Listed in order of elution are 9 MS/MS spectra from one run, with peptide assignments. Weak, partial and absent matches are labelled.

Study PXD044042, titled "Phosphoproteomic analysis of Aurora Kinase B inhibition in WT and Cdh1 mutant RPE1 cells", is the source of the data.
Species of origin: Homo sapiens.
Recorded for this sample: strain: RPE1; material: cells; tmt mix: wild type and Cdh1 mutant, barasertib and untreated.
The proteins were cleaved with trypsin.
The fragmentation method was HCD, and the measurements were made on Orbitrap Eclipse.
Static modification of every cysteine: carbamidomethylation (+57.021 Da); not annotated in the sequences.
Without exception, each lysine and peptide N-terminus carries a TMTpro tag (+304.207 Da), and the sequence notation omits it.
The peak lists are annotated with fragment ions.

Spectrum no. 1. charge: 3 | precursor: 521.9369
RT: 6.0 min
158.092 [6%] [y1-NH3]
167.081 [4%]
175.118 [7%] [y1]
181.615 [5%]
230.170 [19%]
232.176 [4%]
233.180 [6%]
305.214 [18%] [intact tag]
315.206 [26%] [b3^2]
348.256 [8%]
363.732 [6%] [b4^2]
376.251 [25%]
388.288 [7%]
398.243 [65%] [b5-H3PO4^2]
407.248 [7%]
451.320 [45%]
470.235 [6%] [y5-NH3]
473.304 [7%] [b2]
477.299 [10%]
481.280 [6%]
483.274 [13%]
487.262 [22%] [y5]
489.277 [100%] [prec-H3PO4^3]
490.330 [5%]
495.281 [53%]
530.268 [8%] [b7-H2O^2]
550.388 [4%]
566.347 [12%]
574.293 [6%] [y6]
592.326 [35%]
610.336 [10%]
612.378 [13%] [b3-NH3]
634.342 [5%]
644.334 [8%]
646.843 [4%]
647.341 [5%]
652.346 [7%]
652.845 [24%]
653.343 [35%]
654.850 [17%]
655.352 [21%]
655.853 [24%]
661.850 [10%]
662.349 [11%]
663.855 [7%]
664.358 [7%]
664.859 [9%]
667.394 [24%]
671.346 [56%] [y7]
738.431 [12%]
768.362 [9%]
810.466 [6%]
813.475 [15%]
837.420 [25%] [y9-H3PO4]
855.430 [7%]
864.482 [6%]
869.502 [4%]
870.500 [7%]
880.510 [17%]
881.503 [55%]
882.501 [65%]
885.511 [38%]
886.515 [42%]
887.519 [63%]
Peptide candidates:
  PARPS[+79.9663]PSPTGGR (prob. 99%)

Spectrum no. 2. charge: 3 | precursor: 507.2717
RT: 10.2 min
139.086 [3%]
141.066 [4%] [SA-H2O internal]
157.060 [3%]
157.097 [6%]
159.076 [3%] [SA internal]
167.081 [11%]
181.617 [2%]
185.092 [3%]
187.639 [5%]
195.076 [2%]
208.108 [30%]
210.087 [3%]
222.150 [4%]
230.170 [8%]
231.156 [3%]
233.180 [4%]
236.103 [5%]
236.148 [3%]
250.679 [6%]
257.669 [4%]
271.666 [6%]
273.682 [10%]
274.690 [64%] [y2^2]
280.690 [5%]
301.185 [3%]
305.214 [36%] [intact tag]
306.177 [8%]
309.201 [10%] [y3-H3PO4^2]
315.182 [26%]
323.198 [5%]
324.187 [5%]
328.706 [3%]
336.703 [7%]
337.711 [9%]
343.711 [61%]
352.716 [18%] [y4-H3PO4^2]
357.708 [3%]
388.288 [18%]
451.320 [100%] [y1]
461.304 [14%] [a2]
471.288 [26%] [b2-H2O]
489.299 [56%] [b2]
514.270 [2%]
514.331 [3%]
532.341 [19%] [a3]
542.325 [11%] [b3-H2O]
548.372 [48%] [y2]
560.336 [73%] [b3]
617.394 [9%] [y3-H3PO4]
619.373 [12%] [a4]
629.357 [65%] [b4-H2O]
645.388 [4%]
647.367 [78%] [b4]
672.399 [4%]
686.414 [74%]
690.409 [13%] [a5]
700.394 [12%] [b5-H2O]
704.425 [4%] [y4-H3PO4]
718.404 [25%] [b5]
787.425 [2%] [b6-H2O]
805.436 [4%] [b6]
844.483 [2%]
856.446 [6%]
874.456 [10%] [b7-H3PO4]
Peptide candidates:
  PSASASS[+79.9663]PK (prob. 99%)

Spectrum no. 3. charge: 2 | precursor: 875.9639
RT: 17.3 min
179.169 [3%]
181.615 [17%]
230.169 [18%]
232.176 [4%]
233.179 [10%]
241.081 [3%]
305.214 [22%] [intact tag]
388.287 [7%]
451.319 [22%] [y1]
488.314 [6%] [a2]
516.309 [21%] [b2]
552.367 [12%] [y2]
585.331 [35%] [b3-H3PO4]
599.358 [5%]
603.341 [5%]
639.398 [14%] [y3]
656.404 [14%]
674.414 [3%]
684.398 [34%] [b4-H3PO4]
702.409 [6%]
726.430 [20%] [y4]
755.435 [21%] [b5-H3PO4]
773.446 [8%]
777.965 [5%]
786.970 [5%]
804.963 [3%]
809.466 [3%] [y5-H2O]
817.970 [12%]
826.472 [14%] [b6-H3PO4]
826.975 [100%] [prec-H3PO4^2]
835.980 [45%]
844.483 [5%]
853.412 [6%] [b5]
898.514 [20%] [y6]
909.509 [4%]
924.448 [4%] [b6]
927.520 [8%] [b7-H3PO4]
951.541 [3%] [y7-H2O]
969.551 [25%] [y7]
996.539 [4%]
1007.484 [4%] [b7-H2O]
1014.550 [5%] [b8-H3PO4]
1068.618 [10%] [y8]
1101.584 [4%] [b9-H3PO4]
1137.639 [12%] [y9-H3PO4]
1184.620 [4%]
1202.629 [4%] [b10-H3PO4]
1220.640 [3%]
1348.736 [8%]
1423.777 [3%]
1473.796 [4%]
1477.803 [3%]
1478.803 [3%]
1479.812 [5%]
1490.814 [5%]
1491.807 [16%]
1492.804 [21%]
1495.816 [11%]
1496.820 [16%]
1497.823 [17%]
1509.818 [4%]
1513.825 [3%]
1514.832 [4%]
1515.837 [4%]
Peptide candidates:
  PNS[+79.9663]VAATSSTK (prob. 99%)

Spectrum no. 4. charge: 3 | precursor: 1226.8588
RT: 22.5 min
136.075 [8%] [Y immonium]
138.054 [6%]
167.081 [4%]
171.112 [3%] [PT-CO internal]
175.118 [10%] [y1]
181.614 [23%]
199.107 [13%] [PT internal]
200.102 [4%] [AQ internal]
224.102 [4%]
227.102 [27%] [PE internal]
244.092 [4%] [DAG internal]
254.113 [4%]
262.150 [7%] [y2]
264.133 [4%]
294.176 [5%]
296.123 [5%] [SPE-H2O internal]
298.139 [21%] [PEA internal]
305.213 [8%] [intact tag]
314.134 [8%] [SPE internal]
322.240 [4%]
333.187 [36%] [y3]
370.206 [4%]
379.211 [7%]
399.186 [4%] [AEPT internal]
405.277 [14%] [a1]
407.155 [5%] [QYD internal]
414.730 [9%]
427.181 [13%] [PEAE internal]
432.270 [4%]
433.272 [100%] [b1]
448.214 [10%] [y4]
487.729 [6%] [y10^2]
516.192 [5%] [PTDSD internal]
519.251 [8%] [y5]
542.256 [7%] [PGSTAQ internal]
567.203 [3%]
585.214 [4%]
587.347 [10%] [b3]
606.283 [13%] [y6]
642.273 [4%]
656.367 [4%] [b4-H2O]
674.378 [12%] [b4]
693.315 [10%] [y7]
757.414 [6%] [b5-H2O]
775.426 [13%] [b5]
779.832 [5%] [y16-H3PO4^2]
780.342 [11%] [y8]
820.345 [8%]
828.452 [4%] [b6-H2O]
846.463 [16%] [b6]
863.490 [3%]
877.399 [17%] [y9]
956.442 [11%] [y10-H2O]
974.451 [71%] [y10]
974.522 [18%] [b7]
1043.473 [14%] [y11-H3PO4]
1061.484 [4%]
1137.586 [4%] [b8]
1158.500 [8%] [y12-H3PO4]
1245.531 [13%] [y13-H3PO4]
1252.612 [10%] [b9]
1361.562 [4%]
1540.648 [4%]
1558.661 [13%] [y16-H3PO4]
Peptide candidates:
  QPGSTAQYDAGAGSPEAEPTDSDS[+79.9663]PPSSSADASR via the M+1 peak (prob. 95%)

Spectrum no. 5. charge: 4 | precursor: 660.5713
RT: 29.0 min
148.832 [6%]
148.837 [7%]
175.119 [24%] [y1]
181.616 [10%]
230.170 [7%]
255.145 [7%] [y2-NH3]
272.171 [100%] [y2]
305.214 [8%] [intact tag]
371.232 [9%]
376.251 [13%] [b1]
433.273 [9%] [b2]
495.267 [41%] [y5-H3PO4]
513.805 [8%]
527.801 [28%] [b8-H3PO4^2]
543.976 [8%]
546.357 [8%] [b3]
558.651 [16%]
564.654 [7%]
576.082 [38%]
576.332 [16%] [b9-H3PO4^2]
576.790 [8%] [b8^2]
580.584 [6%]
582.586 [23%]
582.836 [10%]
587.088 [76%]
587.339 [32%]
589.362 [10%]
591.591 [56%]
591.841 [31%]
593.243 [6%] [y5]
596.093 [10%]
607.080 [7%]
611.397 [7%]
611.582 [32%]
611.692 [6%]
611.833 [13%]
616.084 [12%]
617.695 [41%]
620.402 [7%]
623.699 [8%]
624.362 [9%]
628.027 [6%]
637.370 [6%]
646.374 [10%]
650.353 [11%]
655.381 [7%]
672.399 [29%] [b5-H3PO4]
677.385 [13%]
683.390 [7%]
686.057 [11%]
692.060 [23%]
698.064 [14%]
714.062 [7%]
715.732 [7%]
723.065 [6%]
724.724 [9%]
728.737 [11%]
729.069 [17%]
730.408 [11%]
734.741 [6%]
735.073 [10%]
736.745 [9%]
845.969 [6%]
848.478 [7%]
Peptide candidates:
  AGLGS[+79.9663]PERPPKTS[+79.9663]PGS[+79.9663]PR (prob. 70%)
  AGLGS[+79.9663]PERPPKT[+79.9663]SPGS[+79.9663]PR (prob. 5%)
The peaks do not settle the modification site.

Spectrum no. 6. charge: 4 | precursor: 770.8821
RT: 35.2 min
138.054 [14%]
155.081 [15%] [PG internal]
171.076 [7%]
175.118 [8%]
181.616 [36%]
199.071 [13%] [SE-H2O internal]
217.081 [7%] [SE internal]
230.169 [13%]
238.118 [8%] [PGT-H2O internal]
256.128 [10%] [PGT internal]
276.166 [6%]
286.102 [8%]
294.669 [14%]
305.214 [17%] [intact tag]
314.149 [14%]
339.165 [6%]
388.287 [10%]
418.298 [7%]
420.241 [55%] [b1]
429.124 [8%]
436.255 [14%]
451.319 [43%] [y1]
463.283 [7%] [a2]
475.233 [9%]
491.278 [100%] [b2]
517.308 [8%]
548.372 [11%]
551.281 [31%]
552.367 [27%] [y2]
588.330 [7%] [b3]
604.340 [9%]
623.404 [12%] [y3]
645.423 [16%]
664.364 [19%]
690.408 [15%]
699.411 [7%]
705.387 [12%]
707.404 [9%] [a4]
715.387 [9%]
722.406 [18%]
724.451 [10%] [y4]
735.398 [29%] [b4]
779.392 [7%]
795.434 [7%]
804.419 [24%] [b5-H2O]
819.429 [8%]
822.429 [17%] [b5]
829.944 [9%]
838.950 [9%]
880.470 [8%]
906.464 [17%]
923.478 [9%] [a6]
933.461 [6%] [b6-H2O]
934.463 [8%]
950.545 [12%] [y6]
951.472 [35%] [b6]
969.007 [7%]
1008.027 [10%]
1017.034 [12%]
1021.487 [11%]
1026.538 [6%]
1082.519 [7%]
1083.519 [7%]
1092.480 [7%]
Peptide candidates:
  DAPFSEPGTTSTQRPSS[+79.9663]PETATK (prob. 45%)
  DAPFSEPGTTS[+79.9663]TQRPSSPETATK (prob. 15%)
  DAPFSEPGTTSTQRPS[+79.9663]SPETATK (prob. 10%)
  DAPFSEPGTT[+79.9663]STQRPSSPETATK (prob. 10%)
The peaks do not settle the modification site.

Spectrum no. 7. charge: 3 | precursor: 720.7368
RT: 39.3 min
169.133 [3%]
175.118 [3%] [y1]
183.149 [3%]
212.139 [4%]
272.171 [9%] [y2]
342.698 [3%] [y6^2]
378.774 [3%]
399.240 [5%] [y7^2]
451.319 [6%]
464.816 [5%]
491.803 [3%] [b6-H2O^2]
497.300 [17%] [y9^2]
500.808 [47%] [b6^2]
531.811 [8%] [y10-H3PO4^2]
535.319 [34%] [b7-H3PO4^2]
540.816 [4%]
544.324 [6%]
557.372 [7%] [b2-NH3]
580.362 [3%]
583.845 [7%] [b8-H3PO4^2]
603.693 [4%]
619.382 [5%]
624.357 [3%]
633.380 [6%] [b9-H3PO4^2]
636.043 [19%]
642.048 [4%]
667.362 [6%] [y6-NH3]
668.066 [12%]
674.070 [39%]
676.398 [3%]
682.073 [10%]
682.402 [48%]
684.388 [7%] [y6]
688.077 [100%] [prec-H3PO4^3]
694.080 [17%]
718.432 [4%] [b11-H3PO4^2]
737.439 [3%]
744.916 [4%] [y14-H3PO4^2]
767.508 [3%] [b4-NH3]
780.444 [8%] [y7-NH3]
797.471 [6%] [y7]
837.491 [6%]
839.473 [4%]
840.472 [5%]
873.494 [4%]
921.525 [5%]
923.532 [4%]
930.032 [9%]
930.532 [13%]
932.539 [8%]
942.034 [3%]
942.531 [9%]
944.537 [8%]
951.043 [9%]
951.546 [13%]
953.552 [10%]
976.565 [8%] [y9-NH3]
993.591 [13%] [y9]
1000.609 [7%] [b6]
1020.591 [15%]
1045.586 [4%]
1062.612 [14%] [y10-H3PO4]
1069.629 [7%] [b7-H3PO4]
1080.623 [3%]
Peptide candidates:
  LRPITDS[+79.9663]PVLGAQRPR (prob. 99%)

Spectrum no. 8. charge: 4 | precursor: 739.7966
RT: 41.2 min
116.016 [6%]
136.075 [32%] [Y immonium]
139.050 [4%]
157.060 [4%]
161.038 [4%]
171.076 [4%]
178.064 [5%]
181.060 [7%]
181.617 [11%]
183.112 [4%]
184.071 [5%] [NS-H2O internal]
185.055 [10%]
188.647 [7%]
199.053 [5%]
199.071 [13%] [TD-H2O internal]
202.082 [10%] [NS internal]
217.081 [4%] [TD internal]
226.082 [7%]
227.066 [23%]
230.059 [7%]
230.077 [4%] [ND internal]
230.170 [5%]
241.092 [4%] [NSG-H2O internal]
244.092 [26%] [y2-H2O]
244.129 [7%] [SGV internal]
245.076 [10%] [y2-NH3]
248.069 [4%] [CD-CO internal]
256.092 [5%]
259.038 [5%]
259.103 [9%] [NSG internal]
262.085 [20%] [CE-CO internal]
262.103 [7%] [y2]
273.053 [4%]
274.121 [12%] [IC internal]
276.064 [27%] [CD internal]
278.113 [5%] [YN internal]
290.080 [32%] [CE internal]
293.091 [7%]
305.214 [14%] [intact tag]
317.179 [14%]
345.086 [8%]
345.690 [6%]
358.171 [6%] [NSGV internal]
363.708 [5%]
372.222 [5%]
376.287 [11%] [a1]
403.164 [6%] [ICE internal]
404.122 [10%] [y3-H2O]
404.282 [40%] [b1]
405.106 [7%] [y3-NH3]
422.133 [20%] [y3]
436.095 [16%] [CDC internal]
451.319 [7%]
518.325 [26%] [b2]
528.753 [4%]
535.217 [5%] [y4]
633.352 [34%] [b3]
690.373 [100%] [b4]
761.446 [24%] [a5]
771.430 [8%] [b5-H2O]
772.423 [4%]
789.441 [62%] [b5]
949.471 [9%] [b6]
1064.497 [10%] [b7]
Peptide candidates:
  VNDGVCDCCDGTDEYNSGVICEN (prob. 90%)

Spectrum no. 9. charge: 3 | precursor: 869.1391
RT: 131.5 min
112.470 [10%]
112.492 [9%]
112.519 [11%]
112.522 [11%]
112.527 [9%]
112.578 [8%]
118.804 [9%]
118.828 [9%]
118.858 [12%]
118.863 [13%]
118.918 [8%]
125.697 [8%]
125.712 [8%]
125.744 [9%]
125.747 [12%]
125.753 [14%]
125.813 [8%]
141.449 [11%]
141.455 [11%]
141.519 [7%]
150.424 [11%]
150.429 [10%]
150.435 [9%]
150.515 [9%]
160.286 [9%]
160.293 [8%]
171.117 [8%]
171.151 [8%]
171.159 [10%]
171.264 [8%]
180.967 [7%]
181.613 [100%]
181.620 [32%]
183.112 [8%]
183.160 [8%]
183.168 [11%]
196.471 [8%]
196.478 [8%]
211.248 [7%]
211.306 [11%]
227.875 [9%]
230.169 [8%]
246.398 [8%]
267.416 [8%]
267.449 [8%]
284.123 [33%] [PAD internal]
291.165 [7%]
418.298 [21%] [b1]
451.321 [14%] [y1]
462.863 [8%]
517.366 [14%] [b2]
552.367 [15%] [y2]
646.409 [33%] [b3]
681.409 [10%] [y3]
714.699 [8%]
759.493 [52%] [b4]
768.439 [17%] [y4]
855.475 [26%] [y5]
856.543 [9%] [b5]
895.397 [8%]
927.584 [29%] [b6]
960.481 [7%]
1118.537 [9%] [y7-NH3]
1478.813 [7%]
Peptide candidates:
  IVELPAPADFLS[+79.9663]LSSETK (prob. 98%)